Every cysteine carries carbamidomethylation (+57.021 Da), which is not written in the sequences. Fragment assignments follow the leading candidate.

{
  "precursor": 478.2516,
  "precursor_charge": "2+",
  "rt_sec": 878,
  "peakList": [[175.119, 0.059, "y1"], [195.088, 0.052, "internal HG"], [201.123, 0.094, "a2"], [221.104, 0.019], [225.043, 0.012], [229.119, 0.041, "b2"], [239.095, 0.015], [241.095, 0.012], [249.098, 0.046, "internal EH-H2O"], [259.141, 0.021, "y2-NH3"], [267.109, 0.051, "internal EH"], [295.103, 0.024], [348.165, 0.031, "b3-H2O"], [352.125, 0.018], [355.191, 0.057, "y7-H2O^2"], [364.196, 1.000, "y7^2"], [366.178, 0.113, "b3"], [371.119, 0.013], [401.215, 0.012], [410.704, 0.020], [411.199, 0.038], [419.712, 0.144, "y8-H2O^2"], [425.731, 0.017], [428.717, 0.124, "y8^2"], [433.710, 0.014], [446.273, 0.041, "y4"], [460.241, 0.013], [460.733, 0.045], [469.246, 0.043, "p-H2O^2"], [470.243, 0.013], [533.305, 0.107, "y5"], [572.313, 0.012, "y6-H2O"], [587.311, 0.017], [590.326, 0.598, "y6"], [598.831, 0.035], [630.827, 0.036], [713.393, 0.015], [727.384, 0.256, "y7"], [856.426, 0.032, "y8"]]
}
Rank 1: VEHGSGLTR (confidence 0.99)
Mods: none | Elemental formula: C39H66N14O14 | Monoisotopic mass: 954.4883 Da | Precursor error: +0.4 ppm | Matched intensity: 88% | From protein: RalA-binding protein 1 (RALBP1, Q15311) | Protein's organism: Homo sapiens

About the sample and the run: Sample source (organism): Homo sapiens. A COFRADIC protocol is applied to enrich ubiquitinated peptides from a native human Jurkat cell lysate and map endogenous ubiquitination sites without tagged ubiquitin or remnant antibodies. A single lysate was processed and its COFRADIC fractions were analysed separately by LC-MS/MS. Conditions of this sample: run type: fraction series; strain: Jurkat; material: cell lysate; extract: ubiquitinated peptides (COFRADIC enrichment); method: Q Exactive. The proteins had been digested by trypsin. Fragmentation by HCD.